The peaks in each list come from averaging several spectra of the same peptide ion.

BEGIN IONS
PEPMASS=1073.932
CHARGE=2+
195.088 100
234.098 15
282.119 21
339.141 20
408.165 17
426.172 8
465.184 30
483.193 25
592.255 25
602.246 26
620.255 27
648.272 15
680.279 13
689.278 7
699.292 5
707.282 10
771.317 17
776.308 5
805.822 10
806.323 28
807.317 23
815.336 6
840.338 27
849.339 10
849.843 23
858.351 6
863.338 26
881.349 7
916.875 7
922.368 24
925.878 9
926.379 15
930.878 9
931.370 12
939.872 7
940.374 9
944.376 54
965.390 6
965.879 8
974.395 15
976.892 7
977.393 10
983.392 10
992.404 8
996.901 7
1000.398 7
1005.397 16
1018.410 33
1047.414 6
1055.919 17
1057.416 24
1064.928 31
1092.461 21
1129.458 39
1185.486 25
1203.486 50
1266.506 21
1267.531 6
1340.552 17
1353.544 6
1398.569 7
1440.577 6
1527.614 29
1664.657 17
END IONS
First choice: HGSGSGHSSSHGQHGSGSSYSY (very high)
Theoretical neutral mass: 2145.8485 Da
Matched intensity: 83%
Bond coverage: 18 of 21
Source protein: Hornerin (HRNR, Q86YZ3)
Protein's organism: Homo sapiens
What each peak is: y8 = 807.32; y9 = 944.38; y11 = 1129.46; y12 = 1266.51; y13 = 1353.54; y14 = 1440.58; y15 = 1527.61; y16 = 1664.66; y20^2 = 976.89; y21^2 = 1005.40; b2 = 195.09; b3 = 282.12; b4 = 339.14; b5 = 426.17; b6 = 483.19; b7 = 620.26; b8 = 707.28; b10 = 881.35; b11 = 1018.41; b13 = 1203.49; b13^2 = 602.25; b14 = 1340.55; b15^2 = 699.29; b17^2 = 771.32; b19^2 = 858.35; b20^2 = 939.87; b21^2 = 983.39; y9-18 = 926.38; y21-17^2 = 996.90; b5-18 = 408.17; b6-18 = 465.18; b8-18 = 689.28; b9-18 = 776.31; b10-18 = 863.34; b11-18 = 1000.40; b12-18 = 1057.42; b13-18 = 1185.49; b18-18^2 = 805.82; b18-17^2 = 806.32; b19-18^2 = 849.34; b19-17^2 = 849.84; b20-18^2 = 930.88; b20-17^2 = 931.37; b21-18^2 = 974.40; a7 = 592.26; p-18^2 = 1064.93; b20^2 isotope = 940.37; y20^2 isotope = 977.39

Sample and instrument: Biological source: Homo sapiens. Fragmented using HCD.